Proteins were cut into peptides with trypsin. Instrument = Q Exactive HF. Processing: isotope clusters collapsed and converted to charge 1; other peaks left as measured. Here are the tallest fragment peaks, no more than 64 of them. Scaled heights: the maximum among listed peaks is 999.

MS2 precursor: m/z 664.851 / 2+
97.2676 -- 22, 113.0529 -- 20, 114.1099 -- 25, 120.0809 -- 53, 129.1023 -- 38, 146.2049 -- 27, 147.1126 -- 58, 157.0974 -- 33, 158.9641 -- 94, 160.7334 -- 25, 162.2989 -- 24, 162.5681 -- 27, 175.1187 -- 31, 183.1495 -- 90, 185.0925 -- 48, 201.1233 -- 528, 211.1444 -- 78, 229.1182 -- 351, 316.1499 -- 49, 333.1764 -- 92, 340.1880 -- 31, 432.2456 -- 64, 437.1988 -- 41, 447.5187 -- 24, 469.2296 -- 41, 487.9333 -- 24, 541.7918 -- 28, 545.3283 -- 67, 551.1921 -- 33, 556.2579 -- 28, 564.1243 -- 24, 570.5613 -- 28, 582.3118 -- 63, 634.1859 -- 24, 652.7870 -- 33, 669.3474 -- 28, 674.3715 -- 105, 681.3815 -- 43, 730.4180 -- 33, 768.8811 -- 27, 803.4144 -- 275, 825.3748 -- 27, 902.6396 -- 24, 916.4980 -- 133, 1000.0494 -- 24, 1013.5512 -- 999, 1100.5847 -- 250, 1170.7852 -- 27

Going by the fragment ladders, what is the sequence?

The neutral mass is 1327.687 Da for the 2+ precursor at m/z 664.851.

y series, C-terminal end first, starting from the mass of water plus a proton (19.018):
y1 147.1126: +128.0948 = K
y ion 333.1764: +186.0638 = tentatively W, or A + D, or E + G, order unknown
y ion 432.2456: +99.0692 = V
y ion 545.3283: +113.0827 = L/I
y ion 674.3715: +129.0432 = E
y ion 803.4144: +129.0429 = E
y ion 916.4980: +113.0836 = L/I
y ion 1013.5512: +97.0532 = P
y ion 1100.5847: +87.0335 = S
Whole peptide (MH+) minus the last y ion: 228.11 = tentatively D + L/I, or E + V, or M + P, order unknown

Here is the b series, read from the N-terminus and starting from a proton (1.007):
b2 229.1182: +228.1109 = tentatively D + L/I, or E + V, or M + P, order unknown
b3 316.1499: +87.0317 = S

Together the steps give <gap 228.1109>SPLEELV<gap 186.0638>K, with each open stretch written as its mass. Read L as L or I.

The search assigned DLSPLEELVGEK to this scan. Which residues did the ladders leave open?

228.1109: DL, 228.111 by calculation
186.0638: GE, 186.064 by calculation
The peptide's calculated mass is 1327.687 Da.

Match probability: 99%
Assignments: y1-H2O+ 129.1023 | y1+ 147.1126 | internal VG 157.0974 | internal PL-CO 183.1495 | internal SP 185.0925 | a2+ 201.1233 | internal PL 211.1444 | b2+ 229.1182 | b3+ 316.1499 | y3+ 333.1764 | internal PLE 340.1880 | y4+ 432.2456 | internal PLEE 469.2296 | y10-H2O++ 541.7918 | y5+ 545.3283 | internal PLEEL 582.3118 | y6+ 674.3715 | internal PLEELV 681.3815 | y7+ 803.4144 | y8+ 916.4980 | y9+ 1013.5512 | y10+ 1100.5847